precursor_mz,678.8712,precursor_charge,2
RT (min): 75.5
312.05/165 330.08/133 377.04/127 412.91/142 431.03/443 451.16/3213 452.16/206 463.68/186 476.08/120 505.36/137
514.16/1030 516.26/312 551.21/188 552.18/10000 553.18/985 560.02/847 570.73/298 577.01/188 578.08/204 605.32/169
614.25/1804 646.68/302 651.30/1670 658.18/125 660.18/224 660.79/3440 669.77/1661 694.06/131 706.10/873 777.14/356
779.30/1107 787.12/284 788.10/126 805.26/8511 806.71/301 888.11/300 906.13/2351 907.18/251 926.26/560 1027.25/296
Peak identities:
451.16  y_1
552.18  y_2
651.30  y_3
779.30  y_4
926.26  y_5
514.16  y_6++
570.73  y_7++
614.25  y_8++
431.03  b_4
578.08  b_5
706.10  b_6
805.26  b_7
906.13  b_8
560.02  b_5-H2O
787.12  b_7-H2O
888.11  b_8-H2O
777.14  a_7
669.77  p-H2O++
452.16  y_1 M+1
553.18  y_2 M+1
907.18  b_8 M+1
Candidate sequences:
1. (+42.01)-SSLTM(+15.99)QVTK(+304.21): 99%
Molecular formula: C51[13C]7H102N12[15N]2O20S | Calculated monoisotopic mass: 1355.7291 Da | Precursor mass error: -0.9 ppm | Bonds covered: 8 of 8 | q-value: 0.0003 | Precursor neutral mass: 1355.728 Da

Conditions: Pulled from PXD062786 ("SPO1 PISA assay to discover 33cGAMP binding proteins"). Sampled organism(s): Bacillus phage SPO1. Sample conditions: material: phage-infected cell lysate; extract: soluble protein after heat treatment (PISA); multiplexed conditions: buffer control, 3′3′-cGAMP 200 µM, 3′3′-cGG 200 µM; heat gradient 48–58 °C. The protease used was trypsin. The instrument was Orbitrap Eclipse, and the fragmentation method was CID. Low-resolution MS/MS; allow 0.5 m/z on fragment masses.